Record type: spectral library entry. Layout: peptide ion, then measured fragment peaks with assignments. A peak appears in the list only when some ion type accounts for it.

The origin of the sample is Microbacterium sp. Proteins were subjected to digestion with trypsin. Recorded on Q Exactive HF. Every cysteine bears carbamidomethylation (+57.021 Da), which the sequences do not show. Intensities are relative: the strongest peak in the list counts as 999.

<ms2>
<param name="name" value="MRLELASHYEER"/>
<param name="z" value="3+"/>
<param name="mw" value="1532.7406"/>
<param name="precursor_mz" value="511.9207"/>
<mzs>110.07 112.09 136.08 158.09 175.12 197.10 225.10 243.13 271.12 288.15 304.16 433.21 530.28 596.27 643.36 714.40 733.33 773.43 783.42 784.41 801.43 820.36 891.39</mzs>
<intensities>999 26 94 28 210 23 51 21 53 20 258 191 193 508 118 133 77 97 112 18 281 88 23</intensities>
<label>"imm. H" "imm. R-NH3" "imm. Y" "y1-NH3" "y1" "int SH-CO" "int SH" "int LE" "b2-NH3" "b2" "y2" "y3" "b4" "y4" "b5" "b6" "y5" "a7" "b7-H2O" "b7-NH3" "b7" "y6" "y7"</label>
</ms2>
How sure: firm, 99%

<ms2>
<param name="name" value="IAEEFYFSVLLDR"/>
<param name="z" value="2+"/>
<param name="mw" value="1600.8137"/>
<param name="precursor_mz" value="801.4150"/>
<mzs>120.08 136.08 157.13 173.09 175.12 185.13 201.09 231.10 241.08 249.12 259.09 273.12 277.12 283.14 286.18 290.15 311.14 314.17 330.13 388.15 403.23 406.16 415.22 443.21 477.20 516.32 615.39 702.42 849.48 1012.55 1159.62 1270.65 1288.66 1399.70 1417.71 1488.74</mzs>
<intensities>362 237 603 88 547 799 346 104 80 35 220 28 103 79 30 110 92 244 244 80 134 110 31 121 82 230 124 520 840 999 732 36 396 37 337 243</intensities>
<label>"imm. F" "imm. Y" "a2" "int AE-CO" "y1" "b2" "int AE" "int EE-CO" "int EE-H2O" "int EF-CO" "int EE" "y2-NH3" "int EF" "int FY-CO" "a3" "y2" "int FY" "b3" "int AEE" "int EEF-H2O" "y3" "int EEF" "a4" "b4" "int AEEF" "y4" "y5" "y6" "y7" "y8" "y9" "y10-H2O" "y10" "y11-H2O" "y11" "y12"</label>
</ms2>
How sure: firm, 99%

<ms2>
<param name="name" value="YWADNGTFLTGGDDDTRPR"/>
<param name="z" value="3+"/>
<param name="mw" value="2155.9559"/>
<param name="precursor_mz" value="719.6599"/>
<mzs>159.08 159.09 175.12 187.07 272.17 322.15 350.15 512.30 529.32 644.35 759.38 811.38 868.90 869.40 904.41 904.92 971.42 988.44 1072.47 1089.49 1185.55</mzs>
<intensities>101 555 76 68 245 999 529 48 543 160 120 123 77 103 229 344 113 65 131 95 52</intensities>
<label>"int GT" "imm. W" "y1" "int AD" "y2" "a2" "b2" "y4-NH3" "y4" "y5" "y6" "y15^2" "y16^2" "y16^2 13C" "y17^2" "y17^2 13C" "y9-NH3" "y9" "y10-NH3" "y10" "y11-NH3"</label>
</ms2>
How sure: firm, 99%

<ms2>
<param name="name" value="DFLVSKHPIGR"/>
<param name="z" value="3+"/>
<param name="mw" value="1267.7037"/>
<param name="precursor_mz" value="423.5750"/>
<mzs>88.04 101.11 110.07 120.08 129.11 175.12 185.17 198.12 213.16 216.13 232.14 235.11 263.10 290.17 345.22 376.19 425.25 442.28 447.27 579.34 707.43 794.46</mzs>
<intensities>72 24 243 410 24 78 162 28 59 200 69 999 262 26 76 30 25 605 29 240 27 110</intensities>
<label>"a1" "imm. K" "imm. H" "imm. F" "imm. R" "y1" "int LV-CO" "int SK-H2O" "int LV" "int SK" "y2" "a2" "b2" "y5^2" "y3" "b3" "y4-NH3" "y4" "y8^2" "y5" "y6" "y7"</label>
</ms2>
How sure: firm, 99%

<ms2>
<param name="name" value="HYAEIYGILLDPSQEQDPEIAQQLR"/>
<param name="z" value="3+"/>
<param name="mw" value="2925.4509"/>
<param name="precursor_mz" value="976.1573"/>
<mzs>216.10 227.10 227.18 273.13 288.20 295.14 301.13 313.15 340.19 342.20 354.16 416.26 442.19 501.21 544.32 570.25 586.30 614.29 615.36 685.28 728.44 777.36 834.38 919.47 947.46 954.54 1060.55 1069.56 1173.63 1197.63 1288.66 1326.66 1638.80 1753.83</mzs>
<intensities>31 102 47 42 87 51 114 95 49 54 34 93 107 113 149 48 54 219 339 269 164 125 329 100 546 999 354 302 166 196 383 177 238 46</intensities>
<label>"int SQ" "int PE" "int IL" "a2" "y2" "int PSQ-H2O" "b2" "int PSQ" "int PEI" "int LLD" "b3-H2O" "y3" "int PSQE" "b4" "y4" "int PSQEQ" "a5" "b5" "y5" "int PSQEQD" "y6" "b6" "b7" "a8" "b8" "y8" "b9" "y9" "b10" "y10" "b11" "y11" "y14" "y15"</label>
</ms2>
How sure: firm, 99%